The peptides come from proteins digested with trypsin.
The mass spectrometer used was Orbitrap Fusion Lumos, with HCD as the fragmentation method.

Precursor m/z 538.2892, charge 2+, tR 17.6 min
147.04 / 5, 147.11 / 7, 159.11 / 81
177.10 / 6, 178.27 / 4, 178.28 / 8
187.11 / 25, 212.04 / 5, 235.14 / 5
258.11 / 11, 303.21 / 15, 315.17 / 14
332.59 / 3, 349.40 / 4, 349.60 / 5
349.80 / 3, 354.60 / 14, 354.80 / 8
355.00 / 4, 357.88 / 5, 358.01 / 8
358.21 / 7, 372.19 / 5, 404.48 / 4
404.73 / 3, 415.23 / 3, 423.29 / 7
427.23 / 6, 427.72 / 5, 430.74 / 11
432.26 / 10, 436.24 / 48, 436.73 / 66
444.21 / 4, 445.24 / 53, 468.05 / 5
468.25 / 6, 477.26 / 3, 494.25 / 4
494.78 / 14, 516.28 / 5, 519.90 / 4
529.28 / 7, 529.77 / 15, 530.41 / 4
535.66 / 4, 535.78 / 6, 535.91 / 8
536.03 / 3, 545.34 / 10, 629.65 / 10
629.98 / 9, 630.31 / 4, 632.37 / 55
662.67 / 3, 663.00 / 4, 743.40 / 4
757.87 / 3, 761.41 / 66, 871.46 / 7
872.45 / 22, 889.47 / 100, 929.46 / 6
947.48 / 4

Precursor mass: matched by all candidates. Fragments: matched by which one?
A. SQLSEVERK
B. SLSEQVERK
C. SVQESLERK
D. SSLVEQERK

Answer: C

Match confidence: 99%
Peak identities:
* 147.11 = y1
* 303.21 = y2
* 432.26 = y3
* 545.34 = y4
* 632.37 = y5
* 761.41 = y6
* 889.47 = y7
* 445.24 = y7++
* 494.78 = y8++
* 187.11 = b2
* 315.17 = b3
* 444.21 = b4
* 929.46 = b8
* 415.23 = y3-NH3
* 743.40 = y6-H2O
* 871.46 = y7-H2O
* 872.45 = y7-NH3
* 436.24 = y7-H2O++
* 436.73 = y7-NH3++
* 159.11 = a2
* 529.28 = precursor-H2O++
* 529.77 = precursor-NH3++
* 258.11 = int QE